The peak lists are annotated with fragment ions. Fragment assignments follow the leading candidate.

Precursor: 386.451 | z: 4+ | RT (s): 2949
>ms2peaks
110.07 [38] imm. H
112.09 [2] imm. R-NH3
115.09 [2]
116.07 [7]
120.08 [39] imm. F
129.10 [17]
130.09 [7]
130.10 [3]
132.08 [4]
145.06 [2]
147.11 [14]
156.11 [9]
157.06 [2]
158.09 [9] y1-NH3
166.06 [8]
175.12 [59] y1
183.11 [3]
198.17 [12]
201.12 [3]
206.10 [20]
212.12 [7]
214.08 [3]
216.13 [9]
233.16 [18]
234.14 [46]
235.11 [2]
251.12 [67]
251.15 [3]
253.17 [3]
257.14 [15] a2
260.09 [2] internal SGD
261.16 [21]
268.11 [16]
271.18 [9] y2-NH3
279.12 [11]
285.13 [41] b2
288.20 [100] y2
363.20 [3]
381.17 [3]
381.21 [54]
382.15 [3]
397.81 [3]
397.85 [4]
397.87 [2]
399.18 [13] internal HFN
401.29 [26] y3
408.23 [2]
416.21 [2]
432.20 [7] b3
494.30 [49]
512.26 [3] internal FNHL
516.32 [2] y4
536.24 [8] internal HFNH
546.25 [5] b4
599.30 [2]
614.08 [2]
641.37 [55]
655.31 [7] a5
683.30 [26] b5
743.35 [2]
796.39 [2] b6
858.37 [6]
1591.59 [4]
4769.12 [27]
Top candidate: FHFNHLSSGDLLR
Conf.: 0.99
Other possibilities: none found
Calculated mass: 1541.7739 Da
Explained intensity: 43%
Cleavages seen: 9 of 12
Measured neutral mass: 1541.775 Da

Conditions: The sample analysed here came from Schistosoma mansoni. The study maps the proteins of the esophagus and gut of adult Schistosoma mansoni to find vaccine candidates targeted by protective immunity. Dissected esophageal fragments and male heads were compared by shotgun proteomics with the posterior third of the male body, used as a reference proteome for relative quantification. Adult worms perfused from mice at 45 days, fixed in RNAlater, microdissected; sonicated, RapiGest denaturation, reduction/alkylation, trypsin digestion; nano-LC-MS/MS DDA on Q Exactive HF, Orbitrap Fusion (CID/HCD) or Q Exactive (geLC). Recorded for this sample: material: esophageal fragment; time: adult, 45 days after mouse infection. The proteins were cleaved with trypsin.